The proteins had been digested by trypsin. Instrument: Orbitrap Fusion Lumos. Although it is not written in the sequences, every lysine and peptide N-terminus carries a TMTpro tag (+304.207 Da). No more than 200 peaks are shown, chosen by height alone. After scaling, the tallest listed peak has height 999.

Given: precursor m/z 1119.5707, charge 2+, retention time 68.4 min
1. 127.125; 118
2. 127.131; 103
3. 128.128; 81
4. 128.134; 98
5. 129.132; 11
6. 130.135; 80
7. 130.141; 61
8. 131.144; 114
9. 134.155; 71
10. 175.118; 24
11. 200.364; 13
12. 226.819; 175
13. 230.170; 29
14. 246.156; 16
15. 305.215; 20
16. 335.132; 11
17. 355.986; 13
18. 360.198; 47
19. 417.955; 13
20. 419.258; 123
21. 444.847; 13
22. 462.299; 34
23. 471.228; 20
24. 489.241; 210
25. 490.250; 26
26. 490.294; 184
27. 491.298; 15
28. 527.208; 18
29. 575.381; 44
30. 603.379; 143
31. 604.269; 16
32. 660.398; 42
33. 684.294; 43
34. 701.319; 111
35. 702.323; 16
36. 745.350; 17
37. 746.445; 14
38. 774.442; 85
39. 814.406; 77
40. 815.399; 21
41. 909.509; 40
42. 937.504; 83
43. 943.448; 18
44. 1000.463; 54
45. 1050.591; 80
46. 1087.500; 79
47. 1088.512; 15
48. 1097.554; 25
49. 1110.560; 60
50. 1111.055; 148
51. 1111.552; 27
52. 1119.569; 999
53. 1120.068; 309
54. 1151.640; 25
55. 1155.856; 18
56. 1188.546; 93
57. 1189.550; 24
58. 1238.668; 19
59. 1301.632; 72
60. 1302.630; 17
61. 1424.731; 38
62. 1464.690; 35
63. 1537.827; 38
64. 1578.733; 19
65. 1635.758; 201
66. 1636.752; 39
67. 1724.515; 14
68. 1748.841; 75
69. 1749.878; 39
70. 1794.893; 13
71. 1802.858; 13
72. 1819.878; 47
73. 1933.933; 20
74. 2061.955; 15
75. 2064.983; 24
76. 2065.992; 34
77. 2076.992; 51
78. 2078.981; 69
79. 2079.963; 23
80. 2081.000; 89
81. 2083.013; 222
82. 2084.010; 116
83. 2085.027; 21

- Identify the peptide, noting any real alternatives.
  NAIGNYITSGELPDENAR, probability 0.99

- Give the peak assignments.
  127.125 -> reporter; 127.131 -> reporter; 128.128 -> reporter; 128.134 -> reporter; 129.132 -> reporter; 130.135 -> reporter; 130.141 -> reporter; 131.144 -> reporter; 134.155 -> reporter; 175.118 -> y1+; 246.156 -> y2+; 305.215 -> tag ion; 335.132 -> internal-GNY; 360.198 -> y3+; 419.258 -> b1+; 462.299 -> a2+; 471.228 -> y4-H2O+; 489.241 -> y4+; 490.294 -> b2+; 491.298 -> b2+ M+1; 527.208 -> internal-PDENA; 575.381 -> a3+; 603.379 -> b3+; 604.269 -> y5+; 660.398 -> b4+; 684.294 -> y6-NH3+; 701.319 -> y6+; 702.323 -> y6+ M+1; 746.445 -> a5+; 774.442 -> b5+; 814.406 -> y7+; 909.509 -> a6+; 937.504 -> b6+; 943.448 -> y8+; 1000.463 -> y9+; 1050.591 -> b7+; 1087.500 -> y10+; 1088.512 -> y10+ M+1; 1110.560 -> precursor-H2O++; 1111.055 -> precursor-NH3++; 1111.552 -> precursor-NH3++ M+1; 1119.569 -> precursor++; 1120.068 -> precursor++ M+1; 1151.640 -> b8+; 1188.546 -> y11+; 1189.550 -> y11+ M+1; 1238.668 -> b9+; 1301.632 -> y12+; 1302.630 -> y12+ M+1; 1424.731 -> b11+; 1464.690 -> y13+; 1537.827 -> b12+; 1578.733 -> y14+; 1635.758 -> y15+; 1636.752 -> y15+ M+1; 1748.841 -> y16+; 1802.858 -> y17-NH3+; 1819.878 -> y17+

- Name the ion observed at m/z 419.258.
  The ion b1+ accounts for m/z 419.258: the first residue (N), charge 1+.

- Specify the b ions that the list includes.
  b1, b2, b3, b4, b5, b6, b7, b8, b9, b11 and b12.